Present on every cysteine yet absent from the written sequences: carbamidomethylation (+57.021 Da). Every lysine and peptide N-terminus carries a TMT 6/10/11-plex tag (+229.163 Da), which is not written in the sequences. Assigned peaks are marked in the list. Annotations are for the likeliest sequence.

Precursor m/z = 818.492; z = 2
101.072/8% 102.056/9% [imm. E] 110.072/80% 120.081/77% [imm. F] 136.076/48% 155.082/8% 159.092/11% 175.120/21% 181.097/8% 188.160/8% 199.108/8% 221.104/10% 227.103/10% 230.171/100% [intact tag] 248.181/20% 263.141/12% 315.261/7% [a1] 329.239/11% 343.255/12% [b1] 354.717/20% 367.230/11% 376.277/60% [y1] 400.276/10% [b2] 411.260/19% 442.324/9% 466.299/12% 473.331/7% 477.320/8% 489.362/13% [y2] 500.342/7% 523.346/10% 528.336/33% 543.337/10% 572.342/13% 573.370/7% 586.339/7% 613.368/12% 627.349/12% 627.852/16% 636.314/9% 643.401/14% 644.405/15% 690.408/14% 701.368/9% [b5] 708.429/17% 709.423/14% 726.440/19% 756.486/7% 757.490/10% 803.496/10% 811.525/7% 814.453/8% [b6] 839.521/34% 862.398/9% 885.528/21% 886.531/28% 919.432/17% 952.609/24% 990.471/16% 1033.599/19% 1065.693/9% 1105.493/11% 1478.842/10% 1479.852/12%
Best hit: LGGN[+0.9840]EIVSFLK
Reliability: 70%
Other candidates: something unlisted (30%)
Neutral mass: 1634.969 Da

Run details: Species: Homo sapiens. Recorded for this sample: run type: fraction series; material: synovial tissue; mixed groups: rheumatoid arthritis pools and osteoarthritis pools; extract: high pH reversed-phase peptide fraction. Peptides were generated by digestion with trypsin. MS/MS on Q Exactive, fragmentation by HCD.